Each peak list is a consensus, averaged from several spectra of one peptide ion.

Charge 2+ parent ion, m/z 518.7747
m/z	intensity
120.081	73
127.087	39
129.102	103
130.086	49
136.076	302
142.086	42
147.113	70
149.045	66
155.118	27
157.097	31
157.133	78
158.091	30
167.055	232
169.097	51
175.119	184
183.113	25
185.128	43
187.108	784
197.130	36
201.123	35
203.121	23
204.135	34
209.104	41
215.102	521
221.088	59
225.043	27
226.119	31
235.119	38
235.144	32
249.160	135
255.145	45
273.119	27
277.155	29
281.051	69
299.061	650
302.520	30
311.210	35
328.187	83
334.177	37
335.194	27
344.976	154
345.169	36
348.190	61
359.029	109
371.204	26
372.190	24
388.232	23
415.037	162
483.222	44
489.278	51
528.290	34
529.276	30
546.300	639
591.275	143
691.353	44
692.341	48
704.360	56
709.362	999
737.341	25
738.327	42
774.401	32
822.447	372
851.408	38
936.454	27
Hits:
* DVIYGTNVR (99%)
Modifications: none; Molecular formula: C45H73N13O15; Matched intensity: 60%; Backbone bonds with an ion: 6 of 8
Ions assigned:
Y immonium: 136.08
y1-NH3: 158.09
y1: 175.12
a2: 187.11
b2: 215.10
int YG: 221.09
int IY-CO: 249.16
int GTN: 273.12
int IY: 277.16
b3: 328.19
int IYG: 334.18
y3-NH3: 371.20
int GTNV: 372.19
y3: 388.23
y4: 489.28
y5-H2O: 528.29
y5-NH3: 529.28
y5: 546.30
y6-H2O: 691.35
y6-NH3: 692.34
y6: 709.36
y7: 822.45

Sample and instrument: Taxon: Escherichia coli. Fragmentation: HCD.